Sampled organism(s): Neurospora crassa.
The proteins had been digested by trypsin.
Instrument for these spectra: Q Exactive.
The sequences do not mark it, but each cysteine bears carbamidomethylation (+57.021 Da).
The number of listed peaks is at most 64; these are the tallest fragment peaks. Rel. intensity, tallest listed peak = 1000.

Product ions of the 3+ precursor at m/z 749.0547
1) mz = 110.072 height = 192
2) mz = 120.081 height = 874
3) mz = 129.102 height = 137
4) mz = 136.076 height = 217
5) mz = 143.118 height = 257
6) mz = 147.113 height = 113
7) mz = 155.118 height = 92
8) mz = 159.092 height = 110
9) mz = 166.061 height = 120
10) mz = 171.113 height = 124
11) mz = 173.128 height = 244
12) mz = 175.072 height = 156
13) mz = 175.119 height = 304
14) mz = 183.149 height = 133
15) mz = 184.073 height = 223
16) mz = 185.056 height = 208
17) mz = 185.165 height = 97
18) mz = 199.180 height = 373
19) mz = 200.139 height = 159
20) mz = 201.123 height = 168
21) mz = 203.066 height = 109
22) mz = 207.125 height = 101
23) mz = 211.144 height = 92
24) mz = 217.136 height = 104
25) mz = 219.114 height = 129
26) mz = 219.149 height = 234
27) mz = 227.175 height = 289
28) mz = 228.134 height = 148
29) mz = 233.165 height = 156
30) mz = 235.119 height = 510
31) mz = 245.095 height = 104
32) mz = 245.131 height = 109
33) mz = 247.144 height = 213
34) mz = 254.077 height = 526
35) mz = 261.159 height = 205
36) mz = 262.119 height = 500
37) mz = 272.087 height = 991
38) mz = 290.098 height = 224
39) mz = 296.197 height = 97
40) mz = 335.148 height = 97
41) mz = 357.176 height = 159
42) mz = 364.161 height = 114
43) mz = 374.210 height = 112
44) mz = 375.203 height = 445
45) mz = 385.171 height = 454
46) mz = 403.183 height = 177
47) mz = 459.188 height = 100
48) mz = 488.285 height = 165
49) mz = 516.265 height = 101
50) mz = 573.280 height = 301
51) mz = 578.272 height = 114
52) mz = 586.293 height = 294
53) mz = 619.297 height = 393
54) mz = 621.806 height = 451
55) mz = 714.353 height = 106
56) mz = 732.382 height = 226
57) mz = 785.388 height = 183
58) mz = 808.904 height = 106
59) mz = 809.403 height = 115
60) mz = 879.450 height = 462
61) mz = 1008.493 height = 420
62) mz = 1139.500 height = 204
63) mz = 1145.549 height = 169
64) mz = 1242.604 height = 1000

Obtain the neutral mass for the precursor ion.
The neutral mass is 2244.142 Da, from (m/z − 1.00728) × 3.

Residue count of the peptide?
Number of residues: 19.

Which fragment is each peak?
175.119: y1 +R
335.148: y2 +C
619.297: y5 +GNI
732.382: y6 +I
879.450: y7 +F
1008.493: y8 +E
1145.549: y9 +H
573.280: y9^2
1242.604: y10 +P
621.806: y10^2
808.904: y13^2 +FNL
203.066: b2 +DS
290.098: b3 +S
403.183: b4 +I
516.265: b5 +L
185.056: b2-H2O
272.087: b3-H2O
385.171: b4-H2O
175.072: a2
143.118: internal IG-CO
171.113: internal IG
173.128: internal SI-CO
183.149: internal LP-CO
199.180: internal IL-CO
200.139: internal NL-CO
201.123: internal SI
207.125: internal PH-CO
211.144: internal LP
227.175: internal IL
228.134: internal NL
233.165: internal IF-CO
235.119: internal PH
261.159: internal IF
262.119: internal FN
364.161: internal PHE
375.203: internal IFN
488.285: internal LIFN
110.072: imm(H)
120.081: imm(F)
809.403: y13^2 M+1

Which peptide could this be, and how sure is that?
* DSSILIFNLPHEFIGNICR (confident)

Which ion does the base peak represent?
The peak at m/z 1242.604 belongs to y10, i.e. the last 10 residues (PHEFIGNICR), charge 1+.

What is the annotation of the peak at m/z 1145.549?
Peak m/z 1145.549 -> y9: the last 9 residues (HEFIGNICR), charge 1+.